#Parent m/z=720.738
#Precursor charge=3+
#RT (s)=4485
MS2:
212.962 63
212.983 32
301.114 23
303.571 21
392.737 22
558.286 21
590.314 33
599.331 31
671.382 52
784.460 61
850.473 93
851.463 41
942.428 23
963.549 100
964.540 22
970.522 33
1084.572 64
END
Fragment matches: 590.314 [y5], 850.473 [y7], 963.549 [y8], 671.382 [b6], 784.460 [b7], 392.737 [b7(2+)], 970.522 [b9], 1084.572 [b10], 599.331 [b11(2+)], 301.114 [internal ADN]
Assignment: RQATTIIADNIIFLSDQIK (90%)
Mods: none
Formula: C96H162N26O30
Calculated monoisotopic mass: 2159.1950 Da
Intensity explained: 70%
Bonds covered: 7 of 18
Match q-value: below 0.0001
Precursor neutral mass: 2159.192 Da
Stretches of unproven order: R1-I6, A8-D9, F13-L14, S15-K19

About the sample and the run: Source organism: Bos taurus. Conditions of this sample: strain: German Holstein; material: kidney cortex and medulla; medium: total mixed ration, 15% crude protein. Cleaved with trypsin. Acquisition instrument: Q Exactive HF.